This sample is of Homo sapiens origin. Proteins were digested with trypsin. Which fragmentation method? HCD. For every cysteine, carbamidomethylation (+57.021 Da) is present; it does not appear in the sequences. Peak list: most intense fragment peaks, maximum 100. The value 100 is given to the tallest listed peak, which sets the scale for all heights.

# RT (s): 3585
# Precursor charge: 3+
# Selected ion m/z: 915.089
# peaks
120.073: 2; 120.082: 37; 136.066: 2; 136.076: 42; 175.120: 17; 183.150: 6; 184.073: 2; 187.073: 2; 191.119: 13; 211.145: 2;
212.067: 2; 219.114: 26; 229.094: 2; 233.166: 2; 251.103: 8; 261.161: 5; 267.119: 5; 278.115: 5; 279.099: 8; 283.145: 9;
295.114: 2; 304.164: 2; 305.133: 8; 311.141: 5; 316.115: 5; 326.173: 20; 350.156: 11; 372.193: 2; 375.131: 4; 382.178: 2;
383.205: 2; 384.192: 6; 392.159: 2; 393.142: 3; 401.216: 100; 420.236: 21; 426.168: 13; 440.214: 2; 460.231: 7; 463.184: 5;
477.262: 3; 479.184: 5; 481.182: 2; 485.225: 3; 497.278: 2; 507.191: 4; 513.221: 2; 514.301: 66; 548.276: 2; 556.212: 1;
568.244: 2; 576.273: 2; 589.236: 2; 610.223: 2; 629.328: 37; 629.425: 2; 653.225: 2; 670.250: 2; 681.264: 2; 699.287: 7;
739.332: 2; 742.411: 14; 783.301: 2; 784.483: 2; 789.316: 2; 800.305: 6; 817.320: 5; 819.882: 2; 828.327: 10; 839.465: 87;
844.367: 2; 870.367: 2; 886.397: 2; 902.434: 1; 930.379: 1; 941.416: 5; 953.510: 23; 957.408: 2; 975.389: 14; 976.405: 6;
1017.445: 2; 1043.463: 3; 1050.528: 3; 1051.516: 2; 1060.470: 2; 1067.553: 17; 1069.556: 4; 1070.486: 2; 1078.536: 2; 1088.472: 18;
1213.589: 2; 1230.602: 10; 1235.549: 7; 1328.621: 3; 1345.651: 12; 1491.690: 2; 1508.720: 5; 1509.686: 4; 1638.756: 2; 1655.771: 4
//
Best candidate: FAMYGEEFIFYDYNNPLDLPER (confident, 99%)
Backbone bonds with an ion: 19 of 21; Organism: Homo sapiens; Neutral mass: 2742.245 Da
Ion assignments:
* 175.120 = y1
* 304.164 = y2
* 401.216 = y3
* 514.301 = y4
* 629.328 = y5
* 742.411 = y6
* 839.465 = y7
* 420.236 = y7++
* 953.510 = y8
* 477.262 = y8++
* 1067.553 = y9
* 1230.602 = y10
* 1345.651 = y11
* 1508.720 = y12
* 1655.771 = y13
* 219.114 = b2
* 350.156 = b3
* 513.221 = b4
* 699.287 = b6
* 828.327 = b7
* 975.389 = b8
* 1088.472 = b9
* 1235.549 = b10
* 383.205 = y3-H2O
* 384.192 = y3-NH3
* 497.278 = y4-NH3
* 1050.528 = y9-NH3
* 1213.589 = y10-NH3
* 1328.621 = y11-NH3
* 1491.690 = y12-NH3
* 1638.756 = y13-NH3
* 819.882 = y13-NH3++
* 681.264 = b6-H2O
* 191.119 = a2
* 485.225 = a4
* 183.150 = internal PL-CO
* 187.073 = internal GE
* 211.145 = internal PL
* 229.094 = internal NN
* 233.166 = internal FI-CO
* 251.103 = internal YD-CO
* 261.161 = internal FI
* 267.119 = internal MY-CO
* 278.115 = internal YN
* 279.099 = internal YD
* 283.145 = internal FY-CO
* 295.114 = internal MY
* 311.141 = internal FY
* 316.115 = internal GEE
* 326.173 = internal PLD
* 392.159 = internal YNN
* 393.142 = internal DYN
* 426.168 = internal FYD
* 440.214 = internal NPLD
* 463.184 = internal GEEF
* 589.236 = internal FYDY
* 120.082 = imm F
* 136.076 = imm Y